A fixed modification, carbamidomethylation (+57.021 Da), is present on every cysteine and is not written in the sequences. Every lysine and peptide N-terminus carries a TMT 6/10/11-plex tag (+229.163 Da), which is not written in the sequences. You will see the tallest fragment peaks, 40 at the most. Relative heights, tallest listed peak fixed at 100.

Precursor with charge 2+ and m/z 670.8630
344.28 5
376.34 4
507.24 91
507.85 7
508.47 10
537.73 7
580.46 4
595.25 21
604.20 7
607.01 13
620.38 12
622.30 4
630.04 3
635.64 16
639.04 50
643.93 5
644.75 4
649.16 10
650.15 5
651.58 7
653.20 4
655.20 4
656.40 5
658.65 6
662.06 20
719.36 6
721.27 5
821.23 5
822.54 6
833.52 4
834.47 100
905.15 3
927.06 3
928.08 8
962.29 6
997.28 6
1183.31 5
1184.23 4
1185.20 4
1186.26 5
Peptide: NYIVDAGFGR (almost certain)
Theoretical neutral mass: 1339.7087 Da; Error: +2.0 ppm; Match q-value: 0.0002; Protein's organism: Homo sapiens; Measured neutral mass: 1339.711 Da; Residues the ladder does not order: Y2-I3, D5-R10
Identified fragments:
m/z 622.30: y6+
m/z 721.27: y7+
m/z 344.28: b1+
m/z 620.38: b3+
m/z 719.36: b4+
m/z 604.20: y6-H2O+
m/z 507.24: y5+ or b2+
m/z 834.47: y8+ or b5+
m/z 662.06: p-H2O++

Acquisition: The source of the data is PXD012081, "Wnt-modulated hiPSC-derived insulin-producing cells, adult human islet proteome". The sample was obtained from Homo sapiens. Sample conditions: run type: fraction series; material: hiPSC-derived pancreatic endocrine cells and adult pancreatic islets (mixed in TMT pool); extract: basic pH reversed-phase peptide fraction. Digestion: trypsin. Fragmentation: CID; instrument: Orbitrap Fusion. Low-resolution MS/MS; allow 0.5 m/z on fragment masses.